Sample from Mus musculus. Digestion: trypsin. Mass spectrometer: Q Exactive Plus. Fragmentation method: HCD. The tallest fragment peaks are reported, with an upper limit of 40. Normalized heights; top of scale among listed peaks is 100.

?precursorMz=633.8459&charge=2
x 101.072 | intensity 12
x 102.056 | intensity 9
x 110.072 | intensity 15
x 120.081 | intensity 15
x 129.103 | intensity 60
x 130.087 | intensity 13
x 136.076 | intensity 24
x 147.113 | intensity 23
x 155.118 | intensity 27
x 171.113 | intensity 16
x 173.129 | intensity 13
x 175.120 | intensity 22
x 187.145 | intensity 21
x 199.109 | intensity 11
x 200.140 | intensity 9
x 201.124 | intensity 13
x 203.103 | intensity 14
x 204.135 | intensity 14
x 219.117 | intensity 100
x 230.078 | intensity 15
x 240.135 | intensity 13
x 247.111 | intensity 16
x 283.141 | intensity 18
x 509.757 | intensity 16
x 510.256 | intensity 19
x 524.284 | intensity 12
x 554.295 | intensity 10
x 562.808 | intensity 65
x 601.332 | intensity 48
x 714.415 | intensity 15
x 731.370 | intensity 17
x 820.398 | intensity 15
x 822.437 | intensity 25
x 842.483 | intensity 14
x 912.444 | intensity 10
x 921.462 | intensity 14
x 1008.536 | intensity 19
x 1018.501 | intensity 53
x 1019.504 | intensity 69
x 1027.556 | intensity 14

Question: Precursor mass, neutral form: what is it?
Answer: With 1.00728 as the proton mass, (m/z − 1.00728) × 2 = 1265.677 Da.

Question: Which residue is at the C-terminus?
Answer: Arginine, R.

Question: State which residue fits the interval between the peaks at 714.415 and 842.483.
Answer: The gap equals 128.068 and corresponds to glutamine (Q), which has a residue mass of 128.059.

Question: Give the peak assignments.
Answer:
175.120,y1 +R
601.332,y5
714.415,y6 +L
842.483,y7 +Q
1027.556,y9 +GQ
562.808,y10++ +P
240.135,b3 +AAP
554.295,y10-NH3++
283.141,internal PGQ
524.284,internal PGQQL
101.072,immonium Q
102.056,immonium E

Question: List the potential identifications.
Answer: AAPGQQLPESLR (prob. 99%)

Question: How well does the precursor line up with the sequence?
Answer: The m/z should be 633.8437 in theory, so the error is +3.5 ppm.

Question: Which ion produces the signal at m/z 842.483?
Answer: The signal at m/z 842.483 corresponds to y7, namely the last 7 residues (QLPESLR), charge 1+.

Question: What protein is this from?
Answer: Phosphoethanolamine/phosphocholine phosphatase (Phospho1, Q8R2H9), residues 49 to 60; number of other genes with the same peptide: 2.

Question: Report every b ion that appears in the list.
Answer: b3.